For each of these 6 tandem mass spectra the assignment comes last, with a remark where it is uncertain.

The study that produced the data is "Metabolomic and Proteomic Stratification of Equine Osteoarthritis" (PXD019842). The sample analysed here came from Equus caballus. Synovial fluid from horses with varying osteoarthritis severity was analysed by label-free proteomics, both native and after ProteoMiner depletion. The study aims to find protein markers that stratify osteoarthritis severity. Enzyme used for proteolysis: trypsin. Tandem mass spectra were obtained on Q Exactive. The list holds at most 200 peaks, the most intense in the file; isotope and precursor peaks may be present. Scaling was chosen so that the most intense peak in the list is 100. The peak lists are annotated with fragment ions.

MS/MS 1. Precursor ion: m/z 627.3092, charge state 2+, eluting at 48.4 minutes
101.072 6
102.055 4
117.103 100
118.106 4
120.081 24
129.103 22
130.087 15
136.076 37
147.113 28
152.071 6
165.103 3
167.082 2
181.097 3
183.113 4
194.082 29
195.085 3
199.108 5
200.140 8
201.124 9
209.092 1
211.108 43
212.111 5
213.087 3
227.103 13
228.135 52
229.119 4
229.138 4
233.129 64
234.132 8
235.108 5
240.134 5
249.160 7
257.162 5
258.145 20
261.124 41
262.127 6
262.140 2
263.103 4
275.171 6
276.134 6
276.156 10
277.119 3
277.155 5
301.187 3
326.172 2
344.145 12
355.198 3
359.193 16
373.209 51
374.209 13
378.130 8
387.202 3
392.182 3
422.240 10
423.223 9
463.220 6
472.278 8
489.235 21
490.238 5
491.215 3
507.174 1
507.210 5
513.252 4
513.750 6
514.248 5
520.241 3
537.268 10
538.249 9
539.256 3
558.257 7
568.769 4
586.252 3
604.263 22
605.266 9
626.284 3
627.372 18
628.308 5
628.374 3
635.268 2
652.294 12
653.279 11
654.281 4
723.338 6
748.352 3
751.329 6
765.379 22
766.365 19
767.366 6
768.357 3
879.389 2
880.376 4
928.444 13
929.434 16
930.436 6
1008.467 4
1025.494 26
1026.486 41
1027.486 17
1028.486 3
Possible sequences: unidentified

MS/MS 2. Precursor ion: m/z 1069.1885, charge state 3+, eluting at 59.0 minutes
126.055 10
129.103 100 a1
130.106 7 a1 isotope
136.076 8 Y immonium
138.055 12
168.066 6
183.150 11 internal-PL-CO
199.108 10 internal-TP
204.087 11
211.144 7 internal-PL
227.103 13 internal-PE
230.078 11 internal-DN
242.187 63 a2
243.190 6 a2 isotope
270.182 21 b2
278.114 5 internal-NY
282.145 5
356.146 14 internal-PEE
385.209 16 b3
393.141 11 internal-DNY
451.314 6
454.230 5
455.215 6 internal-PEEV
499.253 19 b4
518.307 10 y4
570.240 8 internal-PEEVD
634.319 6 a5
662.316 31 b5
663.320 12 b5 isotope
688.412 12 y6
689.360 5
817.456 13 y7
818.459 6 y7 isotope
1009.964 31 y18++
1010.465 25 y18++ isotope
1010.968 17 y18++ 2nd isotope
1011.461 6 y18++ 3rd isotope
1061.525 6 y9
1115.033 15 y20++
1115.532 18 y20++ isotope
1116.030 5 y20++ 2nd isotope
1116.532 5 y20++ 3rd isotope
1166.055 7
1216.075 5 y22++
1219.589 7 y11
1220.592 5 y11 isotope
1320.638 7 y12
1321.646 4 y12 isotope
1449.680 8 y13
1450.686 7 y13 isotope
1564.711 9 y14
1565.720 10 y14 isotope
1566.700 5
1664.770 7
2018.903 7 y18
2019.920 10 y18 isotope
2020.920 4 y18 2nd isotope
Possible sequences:
#1 [Carbamidomethyl]-VLDNYLTTPLPEEVDETSAEDEGISQRK (moderate)

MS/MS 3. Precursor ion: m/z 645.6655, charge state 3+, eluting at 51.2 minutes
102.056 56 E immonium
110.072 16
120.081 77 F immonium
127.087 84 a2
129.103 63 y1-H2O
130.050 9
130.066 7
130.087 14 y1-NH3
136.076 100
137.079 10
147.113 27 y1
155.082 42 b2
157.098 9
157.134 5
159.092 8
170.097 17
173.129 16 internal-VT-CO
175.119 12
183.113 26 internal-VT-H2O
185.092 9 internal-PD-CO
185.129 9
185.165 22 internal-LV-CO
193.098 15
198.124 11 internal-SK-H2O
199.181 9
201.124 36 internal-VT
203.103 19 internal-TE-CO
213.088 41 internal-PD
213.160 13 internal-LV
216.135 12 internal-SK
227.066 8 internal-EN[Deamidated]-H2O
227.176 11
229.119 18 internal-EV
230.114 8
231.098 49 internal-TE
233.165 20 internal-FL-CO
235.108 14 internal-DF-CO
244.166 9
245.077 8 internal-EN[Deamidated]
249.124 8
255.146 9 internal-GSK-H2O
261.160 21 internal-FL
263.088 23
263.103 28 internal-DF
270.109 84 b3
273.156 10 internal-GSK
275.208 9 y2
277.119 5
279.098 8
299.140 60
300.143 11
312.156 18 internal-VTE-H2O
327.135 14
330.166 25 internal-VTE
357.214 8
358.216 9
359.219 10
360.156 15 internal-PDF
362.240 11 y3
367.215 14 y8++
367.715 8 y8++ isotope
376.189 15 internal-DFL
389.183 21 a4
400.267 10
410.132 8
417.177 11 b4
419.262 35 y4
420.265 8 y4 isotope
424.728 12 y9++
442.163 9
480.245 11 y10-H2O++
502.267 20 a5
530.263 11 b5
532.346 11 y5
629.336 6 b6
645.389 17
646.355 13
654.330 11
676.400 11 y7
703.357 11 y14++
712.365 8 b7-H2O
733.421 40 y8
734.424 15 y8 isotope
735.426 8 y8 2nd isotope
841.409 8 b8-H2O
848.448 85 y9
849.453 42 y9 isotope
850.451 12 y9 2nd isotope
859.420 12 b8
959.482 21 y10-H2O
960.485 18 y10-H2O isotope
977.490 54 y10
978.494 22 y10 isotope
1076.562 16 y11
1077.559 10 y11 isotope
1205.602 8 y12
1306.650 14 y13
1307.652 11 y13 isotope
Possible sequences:
#1 GPDFLVTEVEN[Deamidated]GGSLGSKK (very strong)
Modifications: deamidation on N11
Bonds covered: 16 of 18
Source protein: Pyruvate kinase (PKM, A0A3Q2I196)

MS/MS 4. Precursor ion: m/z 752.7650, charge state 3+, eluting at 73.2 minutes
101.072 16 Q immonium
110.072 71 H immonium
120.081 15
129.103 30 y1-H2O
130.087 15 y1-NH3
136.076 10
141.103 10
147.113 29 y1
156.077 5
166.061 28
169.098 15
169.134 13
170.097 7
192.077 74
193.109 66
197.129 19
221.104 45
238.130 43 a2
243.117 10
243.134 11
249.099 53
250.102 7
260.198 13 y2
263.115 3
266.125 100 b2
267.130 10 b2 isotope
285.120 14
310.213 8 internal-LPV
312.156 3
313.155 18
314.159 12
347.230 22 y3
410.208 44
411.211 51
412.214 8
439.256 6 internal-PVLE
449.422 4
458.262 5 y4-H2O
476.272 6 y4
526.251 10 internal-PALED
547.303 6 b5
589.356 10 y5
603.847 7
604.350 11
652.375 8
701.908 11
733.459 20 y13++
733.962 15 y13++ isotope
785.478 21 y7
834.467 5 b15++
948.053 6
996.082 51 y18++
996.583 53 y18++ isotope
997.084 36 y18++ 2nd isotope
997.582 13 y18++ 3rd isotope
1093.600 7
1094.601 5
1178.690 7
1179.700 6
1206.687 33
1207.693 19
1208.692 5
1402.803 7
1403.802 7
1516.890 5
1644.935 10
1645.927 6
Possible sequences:
#1 AH[Carbamidomethyl]PALEDLRQGLLPVLESLK (very weak)
#2 [Carbamidomethyl]-AHPALEDLRQGLLPVLESLK (very weak)
Localization is not certain.

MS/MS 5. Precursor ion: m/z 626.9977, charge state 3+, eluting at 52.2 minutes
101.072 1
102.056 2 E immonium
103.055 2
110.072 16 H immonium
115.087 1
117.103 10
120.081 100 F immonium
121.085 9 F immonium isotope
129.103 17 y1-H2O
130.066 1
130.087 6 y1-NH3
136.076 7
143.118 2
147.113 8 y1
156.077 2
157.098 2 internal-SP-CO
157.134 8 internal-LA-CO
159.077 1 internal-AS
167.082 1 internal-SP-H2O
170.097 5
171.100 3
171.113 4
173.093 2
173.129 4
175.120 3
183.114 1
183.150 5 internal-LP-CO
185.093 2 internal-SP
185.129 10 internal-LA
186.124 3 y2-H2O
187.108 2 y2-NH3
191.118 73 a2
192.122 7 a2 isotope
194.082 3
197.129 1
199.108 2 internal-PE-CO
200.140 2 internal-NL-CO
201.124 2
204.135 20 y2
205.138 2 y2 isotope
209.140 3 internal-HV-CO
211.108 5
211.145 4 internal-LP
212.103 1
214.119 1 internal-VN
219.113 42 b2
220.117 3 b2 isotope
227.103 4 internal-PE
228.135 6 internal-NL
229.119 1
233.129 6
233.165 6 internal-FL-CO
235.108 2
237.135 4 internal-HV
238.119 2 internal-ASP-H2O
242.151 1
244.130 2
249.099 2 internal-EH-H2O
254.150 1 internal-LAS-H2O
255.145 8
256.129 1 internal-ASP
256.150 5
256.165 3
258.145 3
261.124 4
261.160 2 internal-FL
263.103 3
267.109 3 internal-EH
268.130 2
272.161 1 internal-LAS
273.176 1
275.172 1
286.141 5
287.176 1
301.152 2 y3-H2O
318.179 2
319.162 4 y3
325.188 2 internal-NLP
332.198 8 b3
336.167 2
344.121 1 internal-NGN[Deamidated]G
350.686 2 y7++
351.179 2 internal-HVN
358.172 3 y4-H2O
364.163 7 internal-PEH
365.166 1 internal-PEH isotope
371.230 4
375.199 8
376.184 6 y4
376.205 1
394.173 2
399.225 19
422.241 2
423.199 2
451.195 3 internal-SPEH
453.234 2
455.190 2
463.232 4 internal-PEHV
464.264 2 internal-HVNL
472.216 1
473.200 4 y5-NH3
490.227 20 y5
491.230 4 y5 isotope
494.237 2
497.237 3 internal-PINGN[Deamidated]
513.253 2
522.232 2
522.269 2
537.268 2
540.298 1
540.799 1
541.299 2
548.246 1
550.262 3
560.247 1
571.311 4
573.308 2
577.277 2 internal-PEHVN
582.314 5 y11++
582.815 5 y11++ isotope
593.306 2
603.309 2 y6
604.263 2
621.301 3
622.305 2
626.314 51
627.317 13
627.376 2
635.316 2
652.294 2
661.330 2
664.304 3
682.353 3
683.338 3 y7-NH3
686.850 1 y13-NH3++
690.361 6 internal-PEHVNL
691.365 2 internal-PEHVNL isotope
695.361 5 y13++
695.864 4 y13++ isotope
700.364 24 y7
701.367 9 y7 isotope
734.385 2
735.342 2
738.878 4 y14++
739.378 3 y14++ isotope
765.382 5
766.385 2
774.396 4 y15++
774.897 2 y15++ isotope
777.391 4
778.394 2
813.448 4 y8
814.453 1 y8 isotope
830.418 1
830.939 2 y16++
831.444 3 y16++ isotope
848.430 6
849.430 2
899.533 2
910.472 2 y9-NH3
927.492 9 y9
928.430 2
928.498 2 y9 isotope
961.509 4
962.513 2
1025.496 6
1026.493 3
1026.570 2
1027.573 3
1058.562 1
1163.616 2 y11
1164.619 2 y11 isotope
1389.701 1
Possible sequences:
#1 AFLASPEHVNLPINGN[Deamidated]GK (moderate)
#2 AFLASPEHVNLPIN[Deamidated]GNGK (very weak)
Localization is not certain.
Source protein: Glutathione S-transferase (LOC100053249, F6VSN2)

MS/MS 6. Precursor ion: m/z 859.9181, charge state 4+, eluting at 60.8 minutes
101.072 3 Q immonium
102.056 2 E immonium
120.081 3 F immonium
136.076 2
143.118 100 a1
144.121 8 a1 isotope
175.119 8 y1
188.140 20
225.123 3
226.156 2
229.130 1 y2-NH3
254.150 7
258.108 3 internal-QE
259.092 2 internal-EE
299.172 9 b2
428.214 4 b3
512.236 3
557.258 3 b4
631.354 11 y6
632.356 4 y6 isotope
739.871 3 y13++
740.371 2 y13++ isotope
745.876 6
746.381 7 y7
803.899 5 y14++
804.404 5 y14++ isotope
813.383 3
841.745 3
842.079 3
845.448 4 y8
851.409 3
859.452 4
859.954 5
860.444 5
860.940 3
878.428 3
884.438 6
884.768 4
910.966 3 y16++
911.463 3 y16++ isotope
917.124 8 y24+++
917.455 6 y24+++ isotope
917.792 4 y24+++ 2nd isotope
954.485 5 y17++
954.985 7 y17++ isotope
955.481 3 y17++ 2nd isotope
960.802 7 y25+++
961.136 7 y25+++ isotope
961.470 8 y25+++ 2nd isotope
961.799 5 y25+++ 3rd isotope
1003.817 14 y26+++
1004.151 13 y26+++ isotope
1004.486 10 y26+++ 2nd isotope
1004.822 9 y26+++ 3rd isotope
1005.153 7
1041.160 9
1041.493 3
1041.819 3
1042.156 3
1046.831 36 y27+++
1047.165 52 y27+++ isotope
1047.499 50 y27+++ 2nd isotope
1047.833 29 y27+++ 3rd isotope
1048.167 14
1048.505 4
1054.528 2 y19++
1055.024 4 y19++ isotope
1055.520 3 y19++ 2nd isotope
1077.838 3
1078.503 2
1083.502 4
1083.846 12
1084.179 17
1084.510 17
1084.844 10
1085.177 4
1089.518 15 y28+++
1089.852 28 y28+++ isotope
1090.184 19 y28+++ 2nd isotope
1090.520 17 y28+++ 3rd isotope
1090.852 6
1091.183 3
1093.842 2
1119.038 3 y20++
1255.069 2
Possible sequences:
#1 [Carbamidomethyl]-LQEEMVQREEAESTLQSFRQDVDNASLAR (moderate)